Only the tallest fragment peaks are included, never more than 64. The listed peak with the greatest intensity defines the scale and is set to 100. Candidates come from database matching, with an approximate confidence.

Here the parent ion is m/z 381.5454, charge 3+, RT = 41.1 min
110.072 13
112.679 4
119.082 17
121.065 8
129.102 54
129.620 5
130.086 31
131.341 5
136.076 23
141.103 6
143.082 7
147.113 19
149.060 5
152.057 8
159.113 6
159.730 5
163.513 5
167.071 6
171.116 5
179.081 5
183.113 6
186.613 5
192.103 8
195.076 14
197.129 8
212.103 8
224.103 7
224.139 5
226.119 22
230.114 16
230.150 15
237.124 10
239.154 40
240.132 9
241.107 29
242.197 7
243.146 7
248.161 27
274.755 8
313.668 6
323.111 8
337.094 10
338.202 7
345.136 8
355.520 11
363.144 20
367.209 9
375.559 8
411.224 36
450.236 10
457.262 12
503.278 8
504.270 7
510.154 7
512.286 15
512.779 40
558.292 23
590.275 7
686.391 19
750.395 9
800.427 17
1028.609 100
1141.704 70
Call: TQLNKFYTK (prob. 99%)
Molecular formula: C53H83N13O15; Calculated mass: 1141.6132 Da; Intensity explained: 37%; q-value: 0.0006; Protein's organism: Homo sapiens; Stretches of unproven order: T1-Q2
Peak annotations: y1-H2O at 129.102 | y8-NH3++ at 512.779 | y3 at 411.224 | y1-NH3 at 130.086 | y2 at 248.161 | y4 at 558.292 | immonium Y at 136.076 | y1 at 147.113 | y5 at 686.391 | y6 at 800.427 | b2 at 230.114 | y8-H2O++ at 512.286 | y2-H2O at 230.150 | y7++ at 457.262 | b2-H2O at 212.103

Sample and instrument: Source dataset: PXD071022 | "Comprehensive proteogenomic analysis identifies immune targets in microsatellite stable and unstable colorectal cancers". Sample: Homo sapiens. Enzyme: none (no digestion step). The mass spectrometer used for acquisition was Orbitrap Ascend.